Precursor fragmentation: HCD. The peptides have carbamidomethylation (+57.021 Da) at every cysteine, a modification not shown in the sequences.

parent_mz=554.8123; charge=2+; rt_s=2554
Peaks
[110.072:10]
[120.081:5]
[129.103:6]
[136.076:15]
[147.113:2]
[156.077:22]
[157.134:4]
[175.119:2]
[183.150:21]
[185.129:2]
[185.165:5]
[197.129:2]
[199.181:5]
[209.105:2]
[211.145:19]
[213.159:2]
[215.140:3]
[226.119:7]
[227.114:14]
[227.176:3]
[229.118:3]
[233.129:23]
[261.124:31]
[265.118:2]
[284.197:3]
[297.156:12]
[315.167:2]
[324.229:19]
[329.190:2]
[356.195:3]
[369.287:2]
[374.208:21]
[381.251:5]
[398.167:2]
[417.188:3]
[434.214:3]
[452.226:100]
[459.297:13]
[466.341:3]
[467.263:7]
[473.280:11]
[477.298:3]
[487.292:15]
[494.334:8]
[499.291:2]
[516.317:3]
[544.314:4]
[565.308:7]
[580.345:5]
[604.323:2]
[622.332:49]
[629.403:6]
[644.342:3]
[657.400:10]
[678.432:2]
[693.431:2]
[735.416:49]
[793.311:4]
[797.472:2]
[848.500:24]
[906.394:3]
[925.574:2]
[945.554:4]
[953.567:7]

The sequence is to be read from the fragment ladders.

The precursor ion at m/z 554.8123 carries charge 2+, so its neutral mass is 1107.610 Da.

y-ion ladder, read starting at the C-terminus, from H2O plus a proton (19.018):
y1 156.077: +137.059 = H
y2 227.114: +71.037 = A
y4 452.226: +225.112 = maybe P + Q; order not shown
y5 565.308: +113.082 = L/I
y6 622.332: +57.024 = G
y7 735.416: +113.084 = L/I
y8 848.500: +113.084 = L/I
y9 945.554: +97.054 = P
Taking the last y ion from MH+ leaves 163.06 = Y

The b series goes from the N-terminus, and its starting value is a proton (1.007):
b2 261.124: +260.117 = maybe L/I + M(+15.99), or P + Y; order not shown
b3 374.208: +113.084 = L/I
b4 487.292: +113.084 = L/I
b5 544.314: +57.022 = G
b6 657.400: +113.086 = L/I

The steps fix YPLLGL(225.112 Da)AH, where a mass stands for residues that they leave open. I and L are not distinguished.

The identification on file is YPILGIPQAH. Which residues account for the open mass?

225.112 Da is PQ, whose residues add up to 225.111.
The peptide's calculated mass is 1107.608 Da.

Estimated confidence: 99%
Assignments:
- 452.226: y4+
- 622.332: y6+
- 735.416: y7+
- 261.124: b2+
- 848.500: y8+
- 233.129: a2+
- 156.077: y1+
- 374.208: b3+
- 183.150: internal PI-CO
- 211.145: internal PI
- 324.229: internal PIL
- 136.076: Y immonium
- 487.292: b4+
- 227.114: y2+
- 459.297: a4+
- 297.156: internal PQA
- 473.280: y9++
- 110.072: H immonium
- 657.400: b6+
- 494.334: internal PILGI
- 565.308: y5+
- 226.119: internal PQ
- 629.403: a6+
- 381.251: internal PILG
- 199.181: internal IL-CO
- 544.314: b5+
- 945.554: y9+
- 434.214: y4-H2O+
- 227.176: internal IL
- 284.197: internal ILG
- 516.317: a5+
- 356.195: b3-H2O+
- 209.105: y2-H2O+